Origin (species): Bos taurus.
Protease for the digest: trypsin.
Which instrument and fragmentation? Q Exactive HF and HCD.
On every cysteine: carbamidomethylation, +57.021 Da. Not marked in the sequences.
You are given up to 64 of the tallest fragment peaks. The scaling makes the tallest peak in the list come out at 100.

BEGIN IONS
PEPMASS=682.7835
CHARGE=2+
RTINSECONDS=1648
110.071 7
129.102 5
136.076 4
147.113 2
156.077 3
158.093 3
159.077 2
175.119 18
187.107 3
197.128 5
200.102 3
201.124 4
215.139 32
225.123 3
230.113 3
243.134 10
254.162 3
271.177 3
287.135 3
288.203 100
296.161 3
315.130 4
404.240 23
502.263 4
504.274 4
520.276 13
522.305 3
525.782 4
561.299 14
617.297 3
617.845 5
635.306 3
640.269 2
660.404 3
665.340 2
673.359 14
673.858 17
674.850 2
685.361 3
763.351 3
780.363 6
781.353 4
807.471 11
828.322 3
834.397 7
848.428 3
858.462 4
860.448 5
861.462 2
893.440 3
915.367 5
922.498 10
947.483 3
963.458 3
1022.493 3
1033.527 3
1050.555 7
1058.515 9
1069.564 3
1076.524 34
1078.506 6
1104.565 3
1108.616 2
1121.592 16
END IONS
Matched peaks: y1 = 147.113, y5 = 640.269, y7 = 828.322, y8 = 915.367, b2 = 159.077, b3 = 287.135, y1-H2O = 129.102, y2-NH3 = 201.124, imm(Y) = 136.076
Interpretation: TGQYSGMFDCAK (confidence 0.90)
Mods: only the fixed ones
Precursor mass error: -0.9 ppm
Backbone bonds with an ion: 6 of 11
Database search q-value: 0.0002
Organism: Bos taurus
Observed mass: 1363.552 Da